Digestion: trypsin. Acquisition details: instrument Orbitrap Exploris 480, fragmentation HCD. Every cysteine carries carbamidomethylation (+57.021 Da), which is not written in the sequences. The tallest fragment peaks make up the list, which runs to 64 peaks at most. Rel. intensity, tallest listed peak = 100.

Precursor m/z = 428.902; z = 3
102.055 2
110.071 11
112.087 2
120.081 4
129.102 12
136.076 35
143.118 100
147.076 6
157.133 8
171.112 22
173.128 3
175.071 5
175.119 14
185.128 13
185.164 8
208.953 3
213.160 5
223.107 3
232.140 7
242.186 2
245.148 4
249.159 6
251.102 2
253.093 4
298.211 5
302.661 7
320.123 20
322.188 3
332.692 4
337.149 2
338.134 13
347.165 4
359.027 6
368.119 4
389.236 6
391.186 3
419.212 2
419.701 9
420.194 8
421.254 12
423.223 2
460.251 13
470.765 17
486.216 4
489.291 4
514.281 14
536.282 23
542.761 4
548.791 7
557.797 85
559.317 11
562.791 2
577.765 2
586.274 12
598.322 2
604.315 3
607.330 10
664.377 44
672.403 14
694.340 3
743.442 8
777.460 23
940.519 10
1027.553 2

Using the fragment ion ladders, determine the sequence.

The precursor ion (m/z 428.902, charge 3+) has a neutral mass of 1283.684 Da.

y series, read from the C-terminus, starting from water plus a proton (19.018):
y1 175.119: +156.101 = R
y2 322.188: +147.069 = F
y3 421.254: +99.066 = V
y4 536.282: +115.028 = D
y5 664.377: +128.095 = K
y6 777.460: +113.083 = L/I
y7 940.519: +163.059 = Y
y8 1027.553: +87.034 = S
From the final y ion to the whole peptide (MH+): 257.14 = a gap consistent with E + K, or R + T

Result: <gap 257.14>SYLKDVFR, incomplete where a mass is shown. L is written for L/I.

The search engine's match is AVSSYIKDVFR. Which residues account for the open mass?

257.14 Da is AVS, whose residues add up to 257.138.
Total: 1283.687 Da calculated, 1283.684 Da from the precursor.

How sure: 0.99
Peak labels:
143.118: a2
557.797: y9++
664.377: y5
136.076: immonium Y
536.282: y4
777.460: y6
171.112: b2
320.123: int SSY-H2O
470.765: y7++
514.281: y8++
175.119: y1
338.134: int SSY
421.254: y3
607.330: y10++
940.519: y7
548.791: y9-H2O++
147.076: int SS-CO
389.236: y6++
175.071: int SS
332.692: y5++
120.081: immonium F
322.188: y2
223.107: int SY-CO
423.223: precursor-NH3+++
1027.553: y8
598.322: y10-H2O++
251.102: int SY
112.087: immonium R-NH3
242.186: int IK